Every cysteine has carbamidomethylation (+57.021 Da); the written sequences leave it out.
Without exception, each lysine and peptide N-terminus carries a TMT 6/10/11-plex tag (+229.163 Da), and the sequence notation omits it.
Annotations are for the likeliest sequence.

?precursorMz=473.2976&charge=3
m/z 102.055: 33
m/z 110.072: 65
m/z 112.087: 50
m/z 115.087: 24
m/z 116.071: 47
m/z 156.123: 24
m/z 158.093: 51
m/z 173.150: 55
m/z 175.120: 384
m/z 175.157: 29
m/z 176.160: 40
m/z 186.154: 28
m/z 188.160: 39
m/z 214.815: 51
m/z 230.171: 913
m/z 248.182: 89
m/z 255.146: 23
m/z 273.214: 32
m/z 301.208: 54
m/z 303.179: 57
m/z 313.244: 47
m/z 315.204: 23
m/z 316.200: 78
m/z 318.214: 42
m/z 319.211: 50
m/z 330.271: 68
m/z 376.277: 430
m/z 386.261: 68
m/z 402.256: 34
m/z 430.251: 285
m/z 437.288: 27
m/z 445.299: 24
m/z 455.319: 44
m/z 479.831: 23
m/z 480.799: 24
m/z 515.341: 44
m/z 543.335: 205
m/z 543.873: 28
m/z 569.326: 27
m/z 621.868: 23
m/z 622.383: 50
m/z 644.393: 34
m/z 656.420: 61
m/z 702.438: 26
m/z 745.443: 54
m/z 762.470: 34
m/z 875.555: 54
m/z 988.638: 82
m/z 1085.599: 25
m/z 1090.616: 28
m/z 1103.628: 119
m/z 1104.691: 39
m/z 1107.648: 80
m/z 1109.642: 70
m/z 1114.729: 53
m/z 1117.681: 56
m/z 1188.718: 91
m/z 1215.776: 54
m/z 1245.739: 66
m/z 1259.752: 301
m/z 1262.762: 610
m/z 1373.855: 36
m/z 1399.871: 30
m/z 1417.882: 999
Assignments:
mz,ion
175.12,y1
762.47,y4
875.56,y5
988.64,y6
1117.68,y7
301.21,b1
430.25,b2
543.34,b3
656.42,b4
1114.73,b6
622.38,b7^2
158.09,y1-NH3
644.39,y3-NH3
745.44,y4-NH3
273.21,a1
402.26,a2
515.34,a3
1417.88,precursor
102.06,immonium E
112.09,immonium R-NH3
230.17,whole tag
ID: AEIITKER 0.99
PTMs: only the fixed ones; Theoretical neutral mass: 1416.8706 Da; Share of listed intensity explained: 53%; From protein: Transforming acidic coiled-coil-containing protein 2 (TACC2, O95359); Measured neutral mass: 1416.871 Da; Residues the ladder does not order: T5-K6

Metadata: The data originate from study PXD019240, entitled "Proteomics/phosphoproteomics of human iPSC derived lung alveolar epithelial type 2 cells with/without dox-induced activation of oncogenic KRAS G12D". The sample is from Homo sapiens. Sample details: strain: iPSC line with NKX2-1 GFP and SFTPC tdTomato reporters; material: iPSC-derived alveolar epithelial type 2 cells; genotype: doxycycline-inducible KRAS G12D in AAVS1; extract: whole proteome; tmt mix: doxycycline vs vehicle. The peptides result from digestion with trypsin. The data come from Q Exactive HF-X. The software merged each recognised isotope cluster into one peak at charge 1.